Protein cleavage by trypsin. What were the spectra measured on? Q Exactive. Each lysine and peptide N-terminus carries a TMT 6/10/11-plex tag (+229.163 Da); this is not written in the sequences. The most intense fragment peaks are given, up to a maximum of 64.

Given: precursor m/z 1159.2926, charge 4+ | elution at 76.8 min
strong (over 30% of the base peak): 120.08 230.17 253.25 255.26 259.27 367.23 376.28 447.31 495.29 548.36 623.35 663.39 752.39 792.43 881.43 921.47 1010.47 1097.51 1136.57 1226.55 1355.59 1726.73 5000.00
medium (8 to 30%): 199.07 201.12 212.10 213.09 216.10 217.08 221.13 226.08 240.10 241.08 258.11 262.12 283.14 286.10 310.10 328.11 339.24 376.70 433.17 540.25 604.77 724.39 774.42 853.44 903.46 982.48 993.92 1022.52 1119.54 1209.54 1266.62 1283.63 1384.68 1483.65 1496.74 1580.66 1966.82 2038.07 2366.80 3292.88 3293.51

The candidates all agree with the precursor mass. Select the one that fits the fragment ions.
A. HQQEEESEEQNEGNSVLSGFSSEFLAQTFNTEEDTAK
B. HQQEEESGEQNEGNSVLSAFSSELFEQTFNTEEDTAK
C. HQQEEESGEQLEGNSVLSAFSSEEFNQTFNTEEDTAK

Choice A, HQQEEESEEQNEGNSVLSGFSSEFLAQTFNTEEDTAK. Totals of matched b and y ions: 22 for A, 18 for B and 18 for C.

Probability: 99%
Peak identities: 376.28 y1, 447.31 y2, 548.36 y3, 663.39 y4, 792.43 y5, 921.47 y6, 1022.52 y7, 1136.57 y8, 1283.63 y9, 1384.68 y10, 367.23 b1, 495.29 b2, 623.35 b3, 752.39 b4, 376.70 b4^2, 881.43 b5, 1010.47 b6, 1097.51 b7, 1226.55 b8, 1355.59 b9, 1483.65 b10, 1726.73 b12, 774.42 y5-H2O, 903.46 y6-H2O, 1119.54 y8-NH3, 1266.62 y9-NH3, 540.25 b7-H2O^2, 604.77 b8-H2O^2, 1580.66 b11-NH3, 1966.82 b15-H2O, 339.24 a1, 724.39 a4, 982.48 a6, 199.07 int. ES-H2O, 201.12 int. LS, 216.10 int. NT, 217.08 int. ES, 240.10 int. QE-H2O, 258.11 int. QE, 262.12 int. FN, 120.08 imm. F, 230.17 cleaved tag